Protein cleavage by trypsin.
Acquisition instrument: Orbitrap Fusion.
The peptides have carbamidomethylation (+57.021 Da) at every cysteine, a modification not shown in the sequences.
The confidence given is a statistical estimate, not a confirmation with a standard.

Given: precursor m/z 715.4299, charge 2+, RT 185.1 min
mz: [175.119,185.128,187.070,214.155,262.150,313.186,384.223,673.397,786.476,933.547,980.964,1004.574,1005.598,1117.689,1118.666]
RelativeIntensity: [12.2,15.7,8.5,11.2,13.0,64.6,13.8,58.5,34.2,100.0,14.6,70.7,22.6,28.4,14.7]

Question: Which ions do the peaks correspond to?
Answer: y1+ at 175.119, b2+ at 185.128, b3+ at 313.186, int AQLA at 384.223, y6+ at 673.397, y7+ at 786.476, y8+ at 933.547, y9+ at 1004.574

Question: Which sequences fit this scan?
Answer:
1. IAQLAFLGQIVTR: confident

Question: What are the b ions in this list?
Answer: b2 and b3.

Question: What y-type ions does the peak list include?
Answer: y1, y6, y7, y8 and y9.

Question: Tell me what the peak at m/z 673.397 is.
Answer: The identity of the m/z 673.397 peak is y6+: the last 6 residues (GQIVTR), charge 1+.